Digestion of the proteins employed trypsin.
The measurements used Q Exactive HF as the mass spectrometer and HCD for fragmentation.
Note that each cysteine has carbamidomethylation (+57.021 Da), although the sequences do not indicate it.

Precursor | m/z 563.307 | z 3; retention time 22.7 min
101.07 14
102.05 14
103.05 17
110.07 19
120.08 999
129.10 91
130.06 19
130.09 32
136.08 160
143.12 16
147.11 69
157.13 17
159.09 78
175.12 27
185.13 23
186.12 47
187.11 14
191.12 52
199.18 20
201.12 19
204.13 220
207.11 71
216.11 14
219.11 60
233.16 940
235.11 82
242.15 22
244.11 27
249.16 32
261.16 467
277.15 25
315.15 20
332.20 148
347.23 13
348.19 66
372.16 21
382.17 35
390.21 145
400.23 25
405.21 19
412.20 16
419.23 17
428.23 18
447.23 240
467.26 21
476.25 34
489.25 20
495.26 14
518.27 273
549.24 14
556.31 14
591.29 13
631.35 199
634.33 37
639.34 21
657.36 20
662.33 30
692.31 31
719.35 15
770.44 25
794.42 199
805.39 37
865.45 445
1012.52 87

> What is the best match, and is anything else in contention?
{"KGADALTLLLDDDSLK": "99%"}

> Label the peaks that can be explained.
y1 147.11 | y3 347.23 | y6 692.31 | y7 805.39 | b2 186.12 | b6 556.31 | b7 657.36 | b8 770.44 | y1-H2O 129.10 | y1-NH3 130.09 | b3-H2O^2 120.08 | b7-H2O 639.34

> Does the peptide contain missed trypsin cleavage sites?
1 skipped, after K1.

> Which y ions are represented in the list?
y1, y3, y6 and y7.